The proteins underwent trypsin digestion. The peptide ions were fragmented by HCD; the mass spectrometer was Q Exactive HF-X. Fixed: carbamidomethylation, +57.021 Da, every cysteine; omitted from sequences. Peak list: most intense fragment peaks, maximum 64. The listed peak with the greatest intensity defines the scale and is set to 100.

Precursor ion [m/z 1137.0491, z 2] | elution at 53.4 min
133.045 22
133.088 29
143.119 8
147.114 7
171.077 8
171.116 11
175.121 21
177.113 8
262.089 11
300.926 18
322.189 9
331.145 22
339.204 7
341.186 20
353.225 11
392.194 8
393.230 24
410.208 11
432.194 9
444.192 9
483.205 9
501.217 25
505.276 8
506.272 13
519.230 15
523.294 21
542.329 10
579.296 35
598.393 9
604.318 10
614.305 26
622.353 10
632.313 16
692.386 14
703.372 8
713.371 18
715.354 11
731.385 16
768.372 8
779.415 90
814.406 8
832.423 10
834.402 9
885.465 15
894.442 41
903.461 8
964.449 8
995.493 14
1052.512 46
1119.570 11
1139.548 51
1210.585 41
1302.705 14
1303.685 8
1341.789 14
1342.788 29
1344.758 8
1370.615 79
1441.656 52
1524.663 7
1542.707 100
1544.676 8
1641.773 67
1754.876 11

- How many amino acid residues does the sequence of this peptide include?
  Peptide length = 22 residues.

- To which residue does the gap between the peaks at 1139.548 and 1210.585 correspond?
  Measured gap 71.037 versus residue mass 71.037: a match to alanine (A).

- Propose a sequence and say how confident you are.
  GLCTSIVTACASGTN[Deamidated]SIGEAFR
P(correct): 99%
Other candidates: none

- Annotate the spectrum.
  1542.707  y15
779.415  y7
1370.615  y13
1641.773  y16
1441.656  y14
1139.548  y11
1052.512  y10
894.442  y8
1210.585  y12
579.296  y5
614.305  b6-H2O
501.217  b5-H2O
393.230  y3
133.045  imm(C(cam))
331.145  b3
175.121  y1
713.371  b7-H2O
632.313  b6
731.385  b7
519.230  b5
885.465  b9-H2O
995.493  y9
692.386  y6
262.089  int CT
171.116  b2
604.318  a6
432.194  b4
322.189  y2
143.119  a2

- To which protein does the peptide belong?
  3-oxoacyl-[acyl-carrier-protein] synthase 2 (fabF, A0A2R7ZZI3, Carnobacterium divergens), residues 153 to 174; the same sequence is also encoded elsewhere (other genes: 1).

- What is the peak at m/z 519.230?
  m/z 519.230 is due to b5, that is, the first 5 residues (GLCTS), charge 1+.